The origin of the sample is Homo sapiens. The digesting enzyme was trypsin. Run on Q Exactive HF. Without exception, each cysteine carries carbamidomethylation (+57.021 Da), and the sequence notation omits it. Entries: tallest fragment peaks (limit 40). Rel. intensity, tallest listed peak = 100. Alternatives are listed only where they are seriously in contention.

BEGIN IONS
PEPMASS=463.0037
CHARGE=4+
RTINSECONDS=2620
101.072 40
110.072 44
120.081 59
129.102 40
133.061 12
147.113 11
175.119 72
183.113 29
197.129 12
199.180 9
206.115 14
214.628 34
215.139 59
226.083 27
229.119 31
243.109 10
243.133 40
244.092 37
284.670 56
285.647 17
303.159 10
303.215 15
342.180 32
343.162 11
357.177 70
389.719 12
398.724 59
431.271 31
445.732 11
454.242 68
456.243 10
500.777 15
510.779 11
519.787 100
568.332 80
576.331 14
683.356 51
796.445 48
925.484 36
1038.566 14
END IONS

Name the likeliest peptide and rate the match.
IDQVNQLLELDHQKR 0.99

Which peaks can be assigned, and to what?
| m/z | ion |
|---|---|
| 519.787 | y8++ |
| 568.332 | y4 |
| 175.119 | y1 |
| 357.177 | b3 |
| 454.242 | y7-H2O++ |
| 398.724 | y6++ |
| 215.139 | int(LE-CO) |
| 284.670 | y4++ |
| 683.356 | y5 |
| 796.445 | y6 |
| 110.072 | immonium H |
| 243.133 | int(LE) |
| 101.072 | immonium Q |
| 244.092 | int(DQ) |
| 925.484 | y7 |
| 342.180 | y5++ |
| 431.271 | y3 |
| 229.119 | b2 |
| 303.215 | y2 |
| 1038.566 | y8 |
| 576.331 | y9++ |
| 389.719 | y6-H2O++ |
| 510.779 | y8-H2O++ |
| 343.162 | int(DQV) |
| 456.243 | b4 |
| 243.109 | int(NQ) |